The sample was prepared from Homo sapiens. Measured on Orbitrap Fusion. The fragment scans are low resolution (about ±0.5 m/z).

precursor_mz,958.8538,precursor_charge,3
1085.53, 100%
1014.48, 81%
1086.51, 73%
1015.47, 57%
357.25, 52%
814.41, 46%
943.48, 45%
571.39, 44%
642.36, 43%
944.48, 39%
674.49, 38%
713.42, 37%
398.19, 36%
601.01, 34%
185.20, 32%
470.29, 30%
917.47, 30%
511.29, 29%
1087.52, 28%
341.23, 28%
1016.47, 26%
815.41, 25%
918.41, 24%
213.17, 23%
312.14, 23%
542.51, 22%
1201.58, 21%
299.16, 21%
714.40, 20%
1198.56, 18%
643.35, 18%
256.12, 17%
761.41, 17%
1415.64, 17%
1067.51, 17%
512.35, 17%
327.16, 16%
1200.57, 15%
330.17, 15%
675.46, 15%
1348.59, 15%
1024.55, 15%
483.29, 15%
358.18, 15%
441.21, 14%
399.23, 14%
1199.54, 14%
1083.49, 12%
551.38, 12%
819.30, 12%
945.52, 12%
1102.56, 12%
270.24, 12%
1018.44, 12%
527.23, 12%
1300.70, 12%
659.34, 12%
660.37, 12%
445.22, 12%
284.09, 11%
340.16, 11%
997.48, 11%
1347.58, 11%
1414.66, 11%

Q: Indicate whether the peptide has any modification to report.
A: Yes, this peptide carries a heavy SILAC label on K28.

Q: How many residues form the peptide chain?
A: The peptide has 28 residues.

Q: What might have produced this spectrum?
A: VIQGLYSGVTTVELDTLAAETAATLTTK[Label:13C(6)15N(2)]
Confidence: 0.99

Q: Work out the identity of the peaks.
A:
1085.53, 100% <y11>
1014.48, 81% <y10>
1086.51, 73% <y11 M+1>
1015.47, 57% <y10 M+1>
357.25, 52% <y3>
814.41, 46% <y8>
943.48, 45% <y9>
571.39, 44% <y5>
642.36, 43% <y6>
944.48, 39% <n/a>
674.49, 38% <b6 or b13++>
713.42, 37% <y7>
398.19, 36% <b4>
601.01, 34% <n/a>
185.20, 32% <a2>
470.29, 30% <y4>
917.47, 30% <b9>
511.29, 29% <b5>
1087.52, 28% <n/a>
341.23, 28% <b3>
1016.47, 26% <n/a>
815.41, 25% <y8 M+1>
918.41, 24% <n/a>
213.17, 23% <b2>
312.14, 23% <n/a>
542.51, 22% <n/a>
1201.58, 21% <b12-NH3>
299.16, 21% <n/a>
714.40, 20% <y7 M+1>
1198.56, 18% <y12>
643.35, 18% <y6 M+1>
256.12, 17% <y2>
761.41, 17% <b7>
1415.64, 17% <n/a>
1067.51, 17% <y11-H2O>
512.35, 17% <n/a>
327.16, 16% <n/a>
1200.57, 15% <b12-H2O>
330.17, 15% <n/a>
675.46, 15% <n/a>
1348.59, 15% <n/a>
1024.55, 15% <n/a>
483.29, 15% <a5>
358.18, 15% <y3 M+1>
441.21, 14% <n/a>
399.23, 14% <b4 M+1>
1199.54, 14% <y12 M+1>
1083.49, 12% <n/a>
551.38, 12% <n/a>
819.30, 12% <n/a>
945.52, 12% <n/a>
1102.56, 12% <b11-NH3>
270.24, 12% <n/a>
1018.44, 12% <b10>
527.23, 12% <n/a>
1300.70, 12% <n/a>
659.34, 12% <n/a>
660.37, 12% <n/a>
445.22, 12% <n/a>
284.09, 11% <n/a>
340.16, 11% <y3-NH3>
997.48, 11% <y10-NH3>
1347.58, 11% <b13>
1414.66, 11% <y14>

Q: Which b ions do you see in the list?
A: b2, b3, b4, b5, b7, b9, b10 and b13.

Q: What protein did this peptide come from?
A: Ribonucleoside-diphosphate reductase large subunit (RRM1, P23921), residues 43 to 70.

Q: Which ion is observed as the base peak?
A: m/z 1085.53: y11, the last 11 residues (AAETAATLTTK), charge 1+.